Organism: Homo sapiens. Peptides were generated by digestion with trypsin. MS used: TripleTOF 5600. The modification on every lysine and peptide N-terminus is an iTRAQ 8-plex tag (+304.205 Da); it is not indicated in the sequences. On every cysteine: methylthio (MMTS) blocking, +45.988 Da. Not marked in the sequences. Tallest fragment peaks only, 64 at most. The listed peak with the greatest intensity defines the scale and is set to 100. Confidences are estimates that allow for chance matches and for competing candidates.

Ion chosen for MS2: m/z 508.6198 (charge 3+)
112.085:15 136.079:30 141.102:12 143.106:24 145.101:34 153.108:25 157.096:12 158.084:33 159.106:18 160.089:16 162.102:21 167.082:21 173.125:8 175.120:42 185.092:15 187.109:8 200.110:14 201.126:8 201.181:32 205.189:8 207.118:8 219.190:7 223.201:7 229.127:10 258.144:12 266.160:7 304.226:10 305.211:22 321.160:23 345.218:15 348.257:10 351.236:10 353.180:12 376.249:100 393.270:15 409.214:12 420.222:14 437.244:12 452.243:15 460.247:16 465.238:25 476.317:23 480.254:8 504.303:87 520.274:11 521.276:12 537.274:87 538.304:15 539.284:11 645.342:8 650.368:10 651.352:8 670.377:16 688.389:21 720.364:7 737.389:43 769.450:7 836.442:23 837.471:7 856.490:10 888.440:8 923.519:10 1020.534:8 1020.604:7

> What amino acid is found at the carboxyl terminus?
R = arginine.

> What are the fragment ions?
175.120 [y1 +R], 409.214 [y3 +AY], 480.254 [y4 +A], 537.274 [y5 +G], 650.368 [y6 +L], 737.389 [y7 +S], 836.442 [y8 +V], 1020.534 [y10 +PS], 376.249 [b1 +A], 504.303 [b2 +Q], 688.389 [b4 +PS], 321.160 [y2-NH3], 720.364 [y7-NH3], 670.377 [b4-H2O], 769.450 [b5-H2O], 856.490 [b6-H2O], 348.257 [a1], 476.317 [a2], 157.096 [int(PS-CO)], 167.082 [int(PS-H2O)], 185.092 [int(PS)], 258.144 [int(SLG)], 112.085 [immonium R-NH3], 305.211 [cleaved tag]

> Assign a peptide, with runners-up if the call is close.
AQPSVSLGAAYR [0.99]

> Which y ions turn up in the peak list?
y1, y3, y4, y5, y6, y7, y8 and y10.